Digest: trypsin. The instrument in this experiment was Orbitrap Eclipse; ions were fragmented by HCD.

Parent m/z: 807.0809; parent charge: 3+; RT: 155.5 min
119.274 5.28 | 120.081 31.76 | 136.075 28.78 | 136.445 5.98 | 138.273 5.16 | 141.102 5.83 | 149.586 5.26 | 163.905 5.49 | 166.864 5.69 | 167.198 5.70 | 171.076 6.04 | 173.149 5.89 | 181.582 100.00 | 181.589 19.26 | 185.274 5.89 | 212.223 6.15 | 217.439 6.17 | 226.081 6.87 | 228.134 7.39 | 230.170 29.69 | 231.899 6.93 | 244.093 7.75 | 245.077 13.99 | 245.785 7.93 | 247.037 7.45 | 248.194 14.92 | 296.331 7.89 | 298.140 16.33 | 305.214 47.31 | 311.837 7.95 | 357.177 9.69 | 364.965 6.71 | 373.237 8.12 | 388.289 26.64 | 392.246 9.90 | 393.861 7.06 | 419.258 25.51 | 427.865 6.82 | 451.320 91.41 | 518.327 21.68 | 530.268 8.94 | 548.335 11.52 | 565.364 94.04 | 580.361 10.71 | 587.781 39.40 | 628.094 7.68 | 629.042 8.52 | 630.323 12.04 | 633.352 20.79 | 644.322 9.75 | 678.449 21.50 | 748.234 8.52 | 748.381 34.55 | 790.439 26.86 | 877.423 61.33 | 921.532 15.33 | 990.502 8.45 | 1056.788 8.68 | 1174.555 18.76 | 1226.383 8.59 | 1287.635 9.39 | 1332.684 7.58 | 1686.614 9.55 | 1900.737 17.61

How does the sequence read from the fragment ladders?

From precursor m/z 807.0809 and charge 3+, the neutral mass comes to 2418.221 Da.

y fragments, read from the C-terminus, starting with one water and one proton (19.018):
y1 451.320: +432.302 = K(+304.21)
y2 565.364: +114.044 = N
y3 678.449: +113.085 = L/I
y5 921.532: +243.083 = a gap consistent with D + Q, or E + N, or G + W
MH+ - last y ion: 1497.70 = an unresolved gap

Reading from the N-terminal end, the b series starts at a proton (1.007):
b1 419.258: +418.251 = N with the terminal +304.21
b2 518.327: +99.069 = V
b3 633.352: +115.025 = D
b4 748.381: +115.029 = D
b5 877.423: +129.042 = E
b6 990.502: +113.079 = L/I

Between the cleavages of b 990.502 and y 921.532, by the precursor mass: 508.20 = an unresolved gap

Sequence with mass gaps: [TMTpro]-NVDDEL{508.20}{243.083}LNK[TMTpro]. L is written for L/I.

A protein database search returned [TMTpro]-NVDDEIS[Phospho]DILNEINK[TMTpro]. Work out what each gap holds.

Gap 508.20 -> S[Phospho]DIL (508.193)
Gap 243.083 -> NE (243.086)
Calculated mass 2418.218 Da; observed 2418.221 Da.

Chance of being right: 99%
Fragment assignments: 451.320 y1, 565.364 y2, 678.449 y3, 921.532 y5, 419.258 b1, 518.327 b2, 633.352 b3, 748.381 b4, 877.423 b5, 990.502 b6, 548.335 y2-NH3, 1174.555 b8-H3PO4, 1287.635 b9-H3PO4, 357.177 internal LNE, 305.214 tag ion